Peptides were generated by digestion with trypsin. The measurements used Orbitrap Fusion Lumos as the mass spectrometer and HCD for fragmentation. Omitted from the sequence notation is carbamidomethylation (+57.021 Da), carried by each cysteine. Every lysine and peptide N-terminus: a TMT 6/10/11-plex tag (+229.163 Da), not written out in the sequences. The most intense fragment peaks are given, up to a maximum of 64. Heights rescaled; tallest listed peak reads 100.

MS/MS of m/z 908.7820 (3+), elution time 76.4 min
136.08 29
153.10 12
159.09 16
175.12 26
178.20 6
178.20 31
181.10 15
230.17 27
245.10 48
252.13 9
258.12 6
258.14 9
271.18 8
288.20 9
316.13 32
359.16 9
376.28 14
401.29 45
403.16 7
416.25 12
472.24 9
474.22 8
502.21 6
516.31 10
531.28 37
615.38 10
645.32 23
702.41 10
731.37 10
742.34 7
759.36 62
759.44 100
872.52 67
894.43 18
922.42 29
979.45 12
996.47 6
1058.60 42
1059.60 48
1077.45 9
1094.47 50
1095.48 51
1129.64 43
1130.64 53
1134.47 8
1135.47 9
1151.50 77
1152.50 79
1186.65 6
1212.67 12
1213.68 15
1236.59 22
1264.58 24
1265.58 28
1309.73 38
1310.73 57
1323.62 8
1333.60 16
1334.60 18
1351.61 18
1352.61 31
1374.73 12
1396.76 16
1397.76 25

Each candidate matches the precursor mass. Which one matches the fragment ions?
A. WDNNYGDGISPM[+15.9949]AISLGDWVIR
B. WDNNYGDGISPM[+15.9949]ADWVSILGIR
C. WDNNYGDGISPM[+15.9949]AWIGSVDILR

Candidate C. b and y ions with a match: 14 for A, 14 for B and 20 for C.

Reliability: secure, 99%
Annotation: 175.12 is y1 +R, 288.20 is y2 +L, 401.29 is y3 +I, 516.31 is y4 +D, 615.38 is y5 +V, 702.41 is y6 +S, 759.44 is y7 +G, 872.52 is y8 +I, 1058.60 is y9 +W, 1129.64 is y10 +A, 416.25 is b1 +W, 531.28 is b2 +D, 645.32 is b3 +N, 759.36 is b4 +N, 922.42 is b5 +Y, 979.45 is b6 +G, 1094.47 is b7 +D, 1151.50 is b8 +G, 1264.58 is b9 +I, 1351.61 is b10 +S, 271.18 is y2-NH3, 1212.67 is y11-CH4SO, 1309.73 is y12-CH4SO, 1396.76 is y13-CH4SO, 742.34 is b4-NH3, 1077.45 is b7-NH3, 1134.47 is b8-NH3, 1333.60 is b10-H2O, 731.37 is a4, 894.43 is a5, 1236.59 is a9, 1323.62 is a10, 245.10 is internal PM[+15.9949], 258.12 is internal AW, 258.14 is internal GIS, 316.13 is internal PM[+15.9949]A, 359.16 is internal GSVD, 403.16 is internal SPM[+15.9949]A, 502.21 is internal PM[+15.9949]AW, 136.08 is immonium Y, 159.09 is immonium W, 230.17 is intact tag, 1059.60 is y9 iso1, 1095.48 is b7 iso1, 1130.64 is y10 iso1, 1135.47 is b8-NH3 iso1, 1152.50 is b8 iso1, 1213.68 is y11-CH4SO iso1, 1265.58 is b9 iso1, 1310.73 is y12-CH4SO iso1, 1334.60 is b10-H2O iso1, 1397.76 is y13-CH4SO iso1